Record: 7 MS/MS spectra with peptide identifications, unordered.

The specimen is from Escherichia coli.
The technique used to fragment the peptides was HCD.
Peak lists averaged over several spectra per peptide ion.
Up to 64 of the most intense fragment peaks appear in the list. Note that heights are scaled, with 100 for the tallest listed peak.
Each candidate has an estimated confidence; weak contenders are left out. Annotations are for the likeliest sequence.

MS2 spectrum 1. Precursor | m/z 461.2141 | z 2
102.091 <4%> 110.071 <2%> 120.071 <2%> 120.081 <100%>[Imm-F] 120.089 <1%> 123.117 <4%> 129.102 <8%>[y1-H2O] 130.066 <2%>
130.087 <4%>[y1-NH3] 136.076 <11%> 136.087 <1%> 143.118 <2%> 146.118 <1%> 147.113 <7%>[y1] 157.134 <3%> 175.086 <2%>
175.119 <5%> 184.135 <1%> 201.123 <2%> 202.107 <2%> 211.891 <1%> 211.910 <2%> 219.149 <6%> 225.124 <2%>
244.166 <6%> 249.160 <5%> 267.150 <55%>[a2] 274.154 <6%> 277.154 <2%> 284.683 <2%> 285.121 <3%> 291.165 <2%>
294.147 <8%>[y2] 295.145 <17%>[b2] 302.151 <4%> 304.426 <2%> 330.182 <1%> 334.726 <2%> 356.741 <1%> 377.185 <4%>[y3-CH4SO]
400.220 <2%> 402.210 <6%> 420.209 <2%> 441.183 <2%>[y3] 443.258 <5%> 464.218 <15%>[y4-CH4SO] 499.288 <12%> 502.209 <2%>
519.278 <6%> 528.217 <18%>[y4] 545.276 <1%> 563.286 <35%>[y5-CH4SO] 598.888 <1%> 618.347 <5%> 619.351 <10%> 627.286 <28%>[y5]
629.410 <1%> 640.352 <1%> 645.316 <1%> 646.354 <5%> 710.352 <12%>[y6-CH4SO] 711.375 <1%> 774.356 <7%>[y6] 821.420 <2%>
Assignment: FFVSM(+15.99)M(+15.99)K
Confidence: 0.99
Competing matches: -
PTMs: oxidation on M5 and oxidation on M6
Share of listed intensity explained: 67%
Order not fixed by the main ion series: none

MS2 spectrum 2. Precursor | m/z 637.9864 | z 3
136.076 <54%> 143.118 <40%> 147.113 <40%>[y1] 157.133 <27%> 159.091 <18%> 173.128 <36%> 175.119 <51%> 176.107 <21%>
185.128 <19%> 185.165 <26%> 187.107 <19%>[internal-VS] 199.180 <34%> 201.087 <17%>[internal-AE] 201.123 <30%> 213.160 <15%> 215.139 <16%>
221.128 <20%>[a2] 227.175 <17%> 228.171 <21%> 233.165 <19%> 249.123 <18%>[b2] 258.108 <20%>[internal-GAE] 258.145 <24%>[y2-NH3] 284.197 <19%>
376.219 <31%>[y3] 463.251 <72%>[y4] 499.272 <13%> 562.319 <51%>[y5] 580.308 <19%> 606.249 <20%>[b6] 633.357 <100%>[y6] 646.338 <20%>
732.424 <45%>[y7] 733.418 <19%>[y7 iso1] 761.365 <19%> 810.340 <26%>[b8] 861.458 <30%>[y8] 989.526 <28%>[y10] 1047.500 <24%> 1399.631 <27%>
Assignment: FTDGGQFGLGAEVAVSTQK
Confidence: 0.99
Competing matches: -
PTMs: none
Share of listed intensity explained: 50%
Order not fixed by the main ion series: F1-T2, D3-Q6, F7-G8, G10-A11, T17-Q18

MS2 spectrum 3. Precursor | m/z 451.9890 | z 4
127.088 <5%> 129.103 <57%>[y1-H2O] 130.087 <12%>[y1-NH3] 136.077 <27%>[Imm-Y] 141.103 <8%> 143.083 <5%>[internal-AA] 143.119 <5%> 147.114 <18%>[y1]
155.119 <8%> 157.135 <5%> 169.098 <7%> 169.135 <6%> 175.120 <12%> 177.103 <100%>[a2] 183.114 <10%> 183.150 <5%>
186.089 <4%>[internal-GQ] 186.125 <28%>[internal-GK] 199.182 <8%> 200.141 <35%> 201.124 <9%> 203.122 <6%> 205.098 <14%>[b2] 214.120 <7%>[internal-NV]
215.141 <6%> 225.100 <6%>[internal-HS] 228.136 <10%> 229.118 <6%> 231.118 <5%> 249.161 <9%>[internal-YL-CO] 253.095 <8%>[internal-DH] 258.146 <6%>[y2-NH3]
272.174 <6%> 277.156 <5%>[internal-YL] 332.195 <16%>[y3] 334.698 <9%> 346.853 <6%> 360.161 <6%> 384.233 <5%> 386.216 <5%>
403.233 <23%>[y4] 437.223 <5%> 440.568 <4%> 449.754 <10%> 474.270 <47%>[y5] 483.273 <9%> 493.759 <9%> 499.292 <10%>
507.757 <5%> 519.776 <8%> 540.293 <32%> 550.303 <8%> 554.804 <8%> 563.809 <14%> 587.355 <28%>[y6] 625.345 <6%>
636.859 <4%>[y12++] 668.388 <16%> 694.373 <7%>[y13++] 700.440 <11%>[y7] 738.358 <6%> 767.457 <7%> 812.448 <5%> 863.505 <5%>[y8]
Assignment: GFNVDHSGKYLIAAGQK
Confidence: 0.99
Competing matches: -
PTMs: none
Share of listed intensity explained: 56%
Order not fixed by the main ion series: G1-F2, N3-V4, H6-K9, G15-Q16

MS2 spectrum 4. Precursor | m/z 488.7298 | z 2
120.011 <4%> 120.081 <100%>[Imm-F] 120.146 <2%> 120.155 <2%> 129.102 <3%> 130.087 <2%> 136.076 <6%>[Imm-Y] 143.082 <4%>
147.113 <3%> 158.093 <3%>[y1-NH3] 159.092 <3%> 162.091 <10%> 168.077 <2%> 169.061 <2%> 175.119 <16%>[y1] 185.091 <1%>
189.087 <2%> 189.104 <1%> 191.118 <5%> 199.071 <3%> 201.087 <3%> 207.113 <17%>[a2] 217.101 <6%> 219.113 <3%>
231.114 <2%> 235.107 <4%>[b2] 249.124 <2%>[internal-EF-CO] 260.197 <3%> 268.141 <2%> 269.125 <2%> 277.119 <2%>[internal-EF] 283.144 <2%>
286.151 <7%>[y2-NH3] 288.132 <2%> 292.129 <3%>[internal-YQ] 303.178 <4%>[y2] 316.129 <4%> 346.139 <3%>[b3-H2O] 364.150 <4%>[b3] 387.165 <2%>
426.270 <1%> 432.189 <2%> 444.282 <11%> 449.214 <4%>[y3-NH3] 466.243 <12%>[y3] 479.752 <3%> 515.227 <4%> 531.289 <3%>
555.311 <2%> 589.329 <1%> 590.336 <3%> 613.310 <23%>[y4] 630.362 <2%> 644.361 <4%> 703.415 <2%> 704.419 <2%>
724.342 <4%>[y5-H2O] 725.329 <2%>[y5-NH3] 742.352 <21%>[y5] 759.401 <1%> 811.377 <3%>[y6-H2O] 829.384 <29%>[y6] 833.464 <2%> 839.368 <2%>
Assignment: FSEFYQR
Confidence: 0.99
Competing matches: -
PTMs: none
Share of listed intensity explained: 69%
Order not fixed by the main ion series: none

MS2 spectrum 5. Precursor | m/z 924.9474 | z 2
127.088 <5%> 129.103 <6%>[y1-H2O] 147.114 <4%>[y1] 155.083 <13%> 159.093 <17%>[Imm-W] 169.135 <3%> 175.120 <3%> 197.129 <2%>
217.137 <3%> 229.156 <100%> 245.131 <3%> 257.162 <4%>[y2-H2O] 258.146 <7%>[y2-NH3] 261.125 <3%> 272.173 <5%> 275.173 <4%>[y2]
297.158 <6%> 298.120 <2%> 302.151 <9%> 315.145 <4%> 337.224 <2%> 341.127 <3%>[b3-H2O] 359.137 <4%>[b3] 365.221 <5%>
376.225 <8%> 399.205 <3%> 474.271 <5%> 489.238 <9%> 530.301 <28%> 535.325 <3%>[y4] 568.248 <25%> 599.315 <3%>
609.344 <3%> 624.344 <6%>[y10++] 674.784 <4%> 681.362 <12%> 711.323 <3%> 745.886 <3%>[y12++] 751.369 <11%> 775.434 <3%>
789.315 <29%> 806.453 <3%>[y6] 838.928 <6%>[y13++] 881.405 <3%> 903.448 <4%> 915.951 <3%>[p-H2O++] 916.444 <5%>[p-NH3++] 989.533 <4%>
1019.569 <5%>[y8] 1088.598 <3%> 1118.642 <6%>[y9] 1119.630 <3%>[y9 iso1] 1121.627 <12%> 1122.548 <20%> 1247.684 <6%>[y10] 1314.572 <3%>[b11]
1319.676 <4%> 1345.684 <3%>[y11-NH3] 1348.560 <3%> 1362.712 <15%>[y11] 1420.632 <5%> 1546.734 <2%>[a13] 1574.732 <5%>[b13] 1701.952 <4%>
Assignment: GDWQN(+0.98)EVNVRDFIQK
Confidence: 0.99
Competing matches: -
PTMs: deamidation on N5
Share of listed intensity explained: 25%
Order not fixed by the main ion series: G1-D2, N8-V9, R10-D11, F12-I13

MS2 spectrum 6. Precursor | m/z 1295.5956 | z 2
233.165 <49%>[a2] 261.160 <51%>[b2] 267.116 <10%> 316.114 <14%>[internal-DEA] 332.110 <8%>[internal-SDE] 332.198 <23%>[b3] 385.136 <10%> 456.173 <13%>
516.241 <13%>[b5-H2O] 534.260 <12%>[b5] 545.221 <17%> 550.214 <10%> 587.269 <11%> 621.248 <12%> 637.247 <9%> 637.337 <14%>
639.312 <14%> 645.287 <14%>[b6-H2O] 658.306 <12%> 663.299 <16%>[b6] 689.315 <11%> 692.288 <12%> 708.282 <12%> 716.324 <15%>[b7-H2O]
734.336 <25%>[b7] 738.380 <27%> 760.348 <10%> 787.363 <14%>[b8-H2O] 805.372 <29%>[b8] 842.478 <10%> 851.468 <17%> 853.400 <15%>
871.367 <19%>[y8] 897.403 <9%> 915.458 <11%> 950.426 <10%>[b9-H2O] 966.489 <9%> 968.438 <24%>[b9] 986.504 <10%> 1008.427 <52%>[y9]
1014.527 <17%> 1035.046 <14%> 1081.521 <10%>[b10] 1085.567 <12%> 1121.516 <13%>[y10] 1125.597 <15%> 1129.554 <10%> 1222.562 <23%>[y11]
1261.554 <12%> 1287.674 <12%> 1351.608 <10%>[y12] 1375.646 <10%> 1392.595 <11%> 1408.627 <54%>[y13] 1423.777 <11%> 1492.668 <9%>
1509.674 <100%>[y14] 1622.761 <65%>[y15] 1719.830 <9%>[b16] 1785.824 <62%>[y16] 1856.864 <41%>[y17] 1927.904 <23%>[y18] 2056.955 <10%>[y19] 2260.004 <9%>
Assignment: FLASDEAAYITGETLHVN(+0.98)GGMYMV
Confidence: 0.99
Competing matches: -
PTMs: deamidation on N18
Share of listed intensity explained: 65%
Order not fixed by the main ion series: F1-L2, S4-D5, V17-V24

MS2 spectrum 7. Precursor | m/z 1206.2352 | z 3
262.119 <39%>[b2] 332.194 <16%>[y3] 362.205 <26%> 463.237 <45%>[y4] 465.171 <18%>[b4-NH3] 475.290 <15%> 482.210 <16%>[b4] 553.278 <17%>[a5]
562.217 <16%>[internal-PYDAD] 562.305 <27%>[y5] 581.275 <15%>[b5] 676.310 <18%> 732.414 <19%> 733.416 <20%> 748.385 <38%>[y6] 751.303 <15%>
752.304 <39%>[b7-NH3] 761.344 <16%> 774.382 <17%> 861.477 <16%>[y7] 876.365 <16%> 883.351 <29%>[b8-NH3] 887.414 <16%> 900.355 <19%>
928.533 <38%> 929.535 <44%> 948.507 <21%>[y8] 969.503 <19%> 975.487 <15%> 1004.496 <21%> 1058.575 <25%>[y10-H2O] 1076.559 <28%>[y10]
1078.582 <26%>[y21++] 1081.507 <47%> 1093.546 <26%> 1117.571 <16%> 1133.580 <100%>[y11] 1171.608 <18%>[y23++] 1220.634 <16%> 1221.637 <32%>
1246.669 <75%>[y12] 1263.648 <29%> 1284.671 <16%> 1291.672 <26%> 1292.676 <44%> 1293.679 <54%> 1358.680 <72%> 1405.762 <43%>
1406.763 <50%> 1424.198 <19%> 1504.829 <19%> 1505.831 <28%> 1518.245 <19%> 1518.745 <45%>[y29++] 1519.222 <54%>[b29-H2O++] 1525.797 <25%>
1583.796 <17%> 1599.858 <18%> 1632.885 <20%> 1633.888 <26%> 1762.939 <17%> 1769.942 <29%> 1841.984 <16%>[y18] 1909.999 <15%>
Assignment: FNYGVGMMPYDADAKDAPQN(+0.98)AIIGGASLWVMQGK
Confidence: 0.90
Competing matches: -
PTMs: deamidation on N20
Share of listed intensity explained: 41%
Order not fixed by the main ion series: F1-N2, Y3-G4, G6-D11, A12-D13, A14-D16, A17-I22, G25-A26, Q32-K34